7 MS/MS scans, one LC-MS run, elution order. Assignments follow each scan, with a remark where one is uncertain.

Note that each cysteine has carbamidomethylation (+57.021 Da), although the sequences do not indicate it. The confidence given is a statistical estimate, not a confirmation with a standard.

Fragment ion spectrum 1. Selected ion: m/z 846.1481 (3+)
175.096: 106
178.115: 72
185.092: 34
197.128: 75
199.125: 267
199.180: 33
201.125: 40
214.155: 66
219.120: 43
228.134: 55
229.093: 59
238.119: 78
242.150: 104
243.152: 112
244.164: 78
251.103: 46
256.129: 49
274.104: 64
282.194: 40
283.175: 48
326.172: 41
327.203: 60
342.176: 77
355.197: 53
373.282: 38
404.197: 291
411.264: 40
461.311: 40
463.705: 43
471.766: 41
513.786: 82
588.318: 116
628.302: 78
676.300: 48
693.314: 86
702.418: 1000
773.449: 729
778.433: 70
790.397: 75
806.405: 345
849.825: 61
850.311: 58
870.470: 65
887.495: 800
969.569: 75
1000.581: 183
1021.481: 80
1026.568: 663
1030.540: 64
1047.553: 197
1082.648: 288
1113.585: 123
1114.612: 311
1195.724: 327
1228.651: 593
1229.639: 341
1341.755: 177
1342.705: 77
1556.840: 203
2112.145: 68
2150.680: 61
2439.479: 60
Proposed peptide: IKGELVLDTLIIDSPLDIALCPK
Confidence in the match: 0.60
Close rivals: LKGELVLDTLIIDSPLDIALCPK, probability 0.30
Matched peaks (best match): 244.164 = y2 +PK, 404.197 = y3 +C, 588.318 = y5 +AL, 1026.568 = y9, 513.786 = y9(2+), 1113.585 = y10 +S, 1228.651 = y11 +D, 1341.755 = y12 +I, 969.569 = b9, 1082.648 = b10 +L, 1195.724 = b11 +I, 326.172 = int(PLD), 1229.639 = y11 isotope

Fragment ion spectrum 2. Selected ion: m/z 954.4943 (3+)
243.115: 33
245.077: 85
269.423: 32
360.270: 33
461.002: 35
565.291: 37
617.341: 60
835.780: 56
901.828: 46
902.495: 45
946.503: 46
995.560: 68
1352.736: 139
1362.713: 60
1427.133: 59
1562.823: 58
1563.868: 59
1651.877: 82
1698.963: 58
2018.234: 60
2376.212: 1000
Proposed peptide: EDLKPMAWGAISSLEGASHFVIYLAR
Confidence in the match: 0.30
Close rivals: EDLKPMAWGALSSLEGASHFVIYLAR, probability 0.30
Matched peaks (best match): 617.341 = y11(2+), 1362.713 = y12 +E, 1562.823 = y14 +SL, 2376.212 = y22, 245.077 = b2 +ED, 565.291 = b5-H2O

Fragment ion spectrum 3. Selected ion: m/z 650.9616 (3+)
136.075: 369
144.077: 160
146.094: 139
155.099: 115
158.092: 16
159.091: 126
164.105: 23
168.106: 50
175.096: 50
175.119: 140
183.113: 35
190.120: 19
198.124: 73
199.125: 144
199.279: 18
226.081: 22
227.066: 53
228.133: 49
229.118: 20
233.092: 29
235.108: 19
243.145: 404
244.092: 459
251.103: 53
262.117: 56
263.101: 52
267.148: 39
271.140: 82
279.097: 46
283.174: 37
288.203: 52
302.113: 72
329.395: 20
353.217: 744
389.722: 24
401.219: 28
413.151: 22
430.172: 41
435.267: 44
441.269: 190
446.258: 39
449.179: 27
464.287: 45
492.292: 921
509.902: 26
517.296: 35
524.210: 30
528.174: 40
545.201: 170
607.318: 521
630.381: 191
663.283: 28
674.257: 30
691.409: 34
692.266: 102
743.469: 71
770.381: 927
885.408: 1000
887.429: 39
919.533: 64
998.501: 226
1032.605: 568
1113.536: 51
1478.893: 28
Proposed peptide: DQWDFFNLDYDGFIR
Confidence in the match: 0.99
Molecular formula: C92H119N21O27; Precursor mass error: +2.3 ppm; Share of listed intensity explained: 61%; Bonds covered: 12 of 14
Matched peaks: 175.119 = y1 +R, 288.203 = y2 +I, 435.267 = y3 +F, 492.292 = y4 +G, 607.318 = y5 +D, 770.381 = y6 +Y, 885.408 = y7 +D, 998.501 = y8 +L, 244.092 = b2 +DQ, 430.172 = b3 +W, 545.201 = b4 +D, 692.266 = b5 +F, 158.092 = y1-NH3, 226.081 = b2-H2O, 227.066 = b2-NH3, 528.174 = b4-NH3, 674.257 = b5-H2O, 228.133 = int(NL), 229.118 = int(LD), 235.108 = int(DF-CO), 251.103 = int(DY-CO), 262.117 = int(FN), 263.101 = int(DF), 279.097 = int(DY), 302.113 = int(WD), 449.179 = int(WDF), 524.210 = int(DFFN), 136.075 = Imm-Y, 159.091 = Imm-W

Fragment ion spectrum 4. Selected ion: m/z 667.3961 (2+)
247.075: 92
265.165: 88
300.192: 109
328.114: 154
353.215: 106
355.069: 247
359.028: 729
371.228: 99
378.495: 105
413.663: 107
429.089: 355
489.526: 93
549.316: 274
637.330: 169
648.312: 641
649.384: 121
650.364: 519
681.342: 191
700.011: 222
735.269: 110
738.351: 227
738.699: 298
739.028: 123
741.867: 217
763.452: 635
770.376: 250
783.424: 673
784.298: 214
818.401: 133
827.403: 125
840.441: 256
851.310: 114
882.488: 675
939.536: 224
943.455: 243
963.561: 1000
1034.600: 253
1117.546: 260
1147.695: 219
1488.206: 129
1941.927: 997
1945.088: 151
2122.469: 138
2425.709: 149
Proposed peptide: SVLASLLTFLNR
Confidence in the match: 0.99
Molecular formula: C61H104N16O17; Precursor mass error: +0.8 ppm; Share of listed intensity explained: 26%; Bonds covered: 6 of 11
Matched peaks: 549.316 = y4, 650.364 = y5 +T, 763.452 = y6 +L, 963.561 = y8 +SL, 1034.600 = y9 +A, 1147.695 = y10 +L, 300.192 = b3 +SVL, 371.228 = b4 +A, 353.215 = b4-H2O

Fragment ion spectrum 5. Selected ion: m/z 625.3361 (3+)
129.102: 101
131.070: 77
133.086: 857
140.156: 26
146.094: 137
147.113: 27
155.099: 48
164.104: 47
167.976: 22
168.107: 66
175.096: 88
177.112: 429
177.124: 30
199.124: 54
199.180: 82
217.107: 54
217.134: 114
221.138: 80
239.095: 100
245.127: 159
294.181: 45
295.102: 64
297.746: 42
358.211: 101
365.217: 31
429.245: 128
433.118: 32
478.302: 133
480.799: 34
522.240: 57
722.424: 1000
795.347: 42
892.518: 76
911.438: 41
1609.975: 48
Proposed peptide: ILMNYFEAGLPFLAFK
Confidence in the match: 0.98
Molecular formula: C93H136N18O21S; Precursor mass error: +0.9 ppm; Share of listed intensity explained: 41%; Bonds covered: 8 of 15
Matched peaks: 147.113 = y1 +K, 294.181 = y2 +F, 365.217 = y3 +A, 478.302 = y4 +L, 722.424 = y6 +PF, 892.518 = y8 +GL, 358.211 = b3 +ILM, 911.438 = b7, 129.102 = y1-H2O, 199.180 = a2, 429.245 = int(PFLA), 522.240 = int(LMNY)

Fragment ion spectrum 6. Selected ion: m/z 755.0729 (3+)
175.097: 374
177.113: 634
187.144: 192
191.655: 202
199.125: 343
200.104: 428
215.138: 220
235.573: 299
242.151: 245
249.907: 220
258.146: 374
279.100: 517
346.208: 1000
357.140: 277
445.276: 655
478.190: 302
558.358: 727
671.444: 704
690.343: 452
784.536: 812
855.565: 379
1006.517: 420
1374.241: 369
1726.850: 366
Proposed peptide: YDAQIVSVDSMAQALLLVAQK
Confidence in the match: 0.90
Molecular formula: C100H167N25O32S; Precursor mass error: +1.7 ppm; Share of listed intensity explained: 63%; Bonds covered: 9 of 20
Matched peaks: 346.208 = y3 +AQK, 445.276 = y4 +V, 558.358 = y5 +L, 671.444 = y6 +L, 784.536 = y7 +L, 855.565 = y8 +A, 279.100 = b2 +YD, 478.190 = b4 +AQ, 690.343 = b6 +IV, 258.146 = y2-NH3, 200.104 = int(AQ), 242.151 = int(QI)

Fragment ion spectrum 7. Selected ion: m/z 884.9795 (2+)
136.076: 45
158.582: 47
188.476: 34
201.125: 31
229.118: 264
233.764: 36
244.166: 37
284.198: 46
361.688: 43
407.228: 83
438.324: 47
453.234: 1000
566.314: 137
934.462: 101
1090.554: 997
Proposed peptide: [Gln->pyro-Glu]-QILDLIGVDFNLNSPK
Confidence in the match: 0.90
Molecular formula: C81H129N19O25; Precursor mass error: +2.1 ppm; Share of listed intensity explained: 89%; Bonds covered: 5 of 15
Matched peaks: 244.166 = y2 +PK, 934.462 = y8, 1090.554 = y10 +GV, 453.234 = b4, 566.314 = b5 +L, 201.125 = int(LD-CO), 229.118 = int(LD), 284.198 = int(LIG)

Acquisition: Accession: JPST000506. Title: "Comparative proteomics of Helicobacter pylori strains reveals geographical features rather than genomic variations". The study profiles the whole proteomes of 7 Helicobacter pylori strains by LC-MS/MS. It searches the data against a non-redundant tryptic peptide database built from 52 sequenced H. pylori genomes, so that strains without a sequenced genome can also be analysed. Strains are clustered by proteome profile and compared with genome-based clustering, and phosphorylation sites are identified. Experimental condition: organism: Helicobacter pylori. Enzyme used for proteolysis: trypsin.